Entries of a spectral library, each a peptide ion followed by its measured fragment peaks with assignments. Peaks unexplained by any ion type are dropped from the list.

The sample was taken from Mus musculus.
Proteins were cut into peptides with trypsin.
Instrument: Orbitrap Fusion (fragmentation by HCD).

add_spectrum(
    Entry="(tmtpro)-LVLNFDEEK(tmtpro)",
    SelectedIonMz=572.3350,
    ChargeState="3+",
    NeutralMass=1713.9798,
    mzs=np.array([451.32,517.37,120.08,418.30,744.50,630.45,580.37,305.22,709.41,390.31,824.43,263.10,102.06,562.35,234.12,1006.60,228.13,262.12,489.37,245.08,971.50]),
    intensities=np.array([100,99,79,63,58,45,36,30,21,15,15,13,13,11,9,9,8,7,7,7,7]),
    annotation=["y1","b2","imm F","b1","b4","b3","y2","tag ion","y3","a1","y4","int(FD)","imm E","y2-18","int(NF-28)","b6","int(LN)","int(NF)","a2","int(DE)","y5"]
)
P(correct): 0.99